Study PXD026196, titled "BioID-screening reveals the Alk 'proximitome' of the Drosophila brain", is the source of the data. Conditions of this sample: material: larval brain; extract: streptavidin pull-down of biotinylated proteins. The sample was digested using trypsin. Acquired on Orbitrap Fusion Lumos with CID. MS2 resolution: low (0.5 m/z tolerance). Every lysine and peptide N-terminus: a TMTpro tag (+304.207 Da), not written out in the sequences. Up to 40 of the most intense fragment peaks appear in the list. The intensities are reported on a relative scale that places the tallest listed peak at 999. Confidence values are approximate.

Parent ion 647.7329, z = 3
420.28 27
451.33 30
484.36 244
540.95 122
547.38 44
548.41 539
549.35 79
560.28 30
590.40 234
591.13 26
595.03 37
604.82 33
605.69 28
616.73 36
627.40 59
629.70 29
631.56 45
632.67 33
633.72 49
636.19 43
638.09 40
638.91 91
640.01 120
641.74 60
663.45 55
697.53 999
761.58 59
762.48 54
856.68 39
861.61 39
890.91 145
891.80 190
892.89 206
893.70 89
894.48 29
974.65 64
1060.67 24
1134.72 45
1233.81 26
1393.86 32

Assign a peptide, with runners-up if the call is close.
- DKDIVVDPK - high, 99%

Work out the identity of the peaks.
| m/z | ion |
|---|---|
| 697.53 | b7²⁺ |
| 548.41 | y2 |
| 484.36 | b3²⁺ |
| 590.40 | b5²⁺ |
| 540.95 | b4²⁺ |
| 640.01 | b6²⁺ |
| 549.35 | y2+i |
| 974.65 | y6 |
| 761.58 | y8²⁺ |
| 663.45 | y3 |
| 861.61 | y5 |
| 1393.86 | b7 |
| 451.33 | y1 |
| 420.28 | b1 |

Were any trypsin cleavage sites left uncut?
n = 1; after K2.